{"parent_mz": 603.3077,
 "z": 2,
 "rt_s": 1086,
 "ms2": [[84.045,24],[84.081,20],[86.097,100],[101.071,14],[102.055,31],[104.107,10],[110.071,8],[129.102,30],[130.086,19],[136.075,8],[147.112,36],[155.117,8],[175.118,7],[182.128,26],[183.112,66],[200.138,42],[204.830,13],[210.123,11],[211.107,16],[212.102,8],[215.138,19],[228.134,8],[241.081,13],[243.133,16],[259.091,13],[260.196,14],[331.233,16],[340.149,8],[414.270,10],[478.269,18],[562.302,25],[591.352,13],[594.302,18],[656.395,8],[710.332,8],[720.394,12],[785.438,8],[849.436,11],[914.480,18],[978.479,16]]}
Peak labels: 147.11: y1 +K, 260.20: y2 +L, 331.23: y3 +A, 478.27: y4 +M(+15.99), 591.35: y5 +I, 720.39: y6 +E, 849.44: y7 +E, 978.48: y8 +E, 228.13: b2 +QV, 129.10: y1-H2O, 130.09: y1-NH3, 414.27: y4-CH4SO, 656.40: y6-CH4SO, 785.44: y7-CH4SO, 914.48: y8-CH4SO, 210.12: b2-H2O, 211.11: b2-NH3, 340.15: b3-NH3, 710.33: b6-H2O, 101.07: a1, 200.14: a2, 594.30: precursor-H2O(2+), 215.14: internal-EI-CO, 241.08: internal-EE-H2O, 243.13: internal-EI, 259.09: internal-EE, 84.05: imm(E-H2O), 84.08: imm(K-NH3), 86.10: imm(L/I), 102.06: imm(E)
Best match: QVEEEIM(+15.99)ALK [very high, 99%]
Monoisotopic mass: 1204.6009 Da; Error: -0.1 ppm; Backbone bonds with an ion: 8 of 9; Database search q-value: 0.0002; From protein: Plectin (Plec, Q9QXS1); Precursor neutral mass: 1204.601 Da

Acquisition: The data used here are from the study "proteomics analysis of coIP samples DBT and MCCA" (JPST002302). Sample species: Mus musculus. Sample details: genotype: wild type; treatment: anti-MCCA antibody pull-down. Cleavage enzyme: trypsin. Instrument used: Q Exactive. Fragmentation used: HCD.